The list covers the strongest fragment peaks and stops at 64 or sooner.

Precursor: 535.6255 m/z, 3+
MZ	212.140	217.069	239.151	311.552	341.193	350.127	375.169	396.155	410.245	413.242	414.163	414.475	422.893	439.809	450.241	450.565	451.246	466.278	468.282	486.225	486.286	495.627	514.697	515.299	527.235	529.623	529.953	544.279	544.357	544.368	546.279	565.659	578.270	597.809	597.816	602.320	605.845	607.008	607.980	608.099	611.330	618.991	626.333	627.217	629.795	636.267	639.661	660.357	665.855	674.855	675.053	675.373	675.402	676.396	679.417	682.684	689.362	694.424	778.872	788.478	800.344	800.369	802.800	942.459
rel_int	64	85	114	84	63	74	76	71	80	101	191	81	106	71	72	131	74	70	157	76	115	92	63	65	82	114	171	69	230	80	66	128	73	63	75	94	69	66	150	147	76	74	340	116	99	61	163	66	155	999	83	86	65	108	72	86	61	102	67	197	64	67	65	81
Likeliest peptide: QKPGGSDFLMKRLQ (prob. 99%)
PTMs: none; Share of listed intensity explained: 41%; Organism: Mus musculus; Observed mass: 1603.855 Da
Identified fragments: 239.15 (b2-H2O) | 414.16 (PGGSD internal) | 450.24 (b5-H2O) | 468.28 (y7^2) | 529.62 (parent-H2O^3) | 529.95 (parent-NH3^3) | 544.36 (y4) | 597.82 (y10^2) | 626.33 (y11^2) | 665.86 (y12-H2O^2) | 674.86 (y12^2) | 675.40 (y5) | 788.48 (y6) | 800.37 (b8-NH3)

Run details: The sample is from Mus musculus. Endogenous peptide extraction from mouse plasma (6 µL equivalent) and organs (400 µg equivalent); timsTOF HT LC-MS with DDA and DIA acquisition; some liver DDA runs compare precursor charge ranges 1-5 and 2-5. Recorded for this sample: material: liver; extract: endogenous peptide extract. Keep in mind that nobody digested this sample with a protease before measuring it. What were the spectra measured on? timsTOF HT.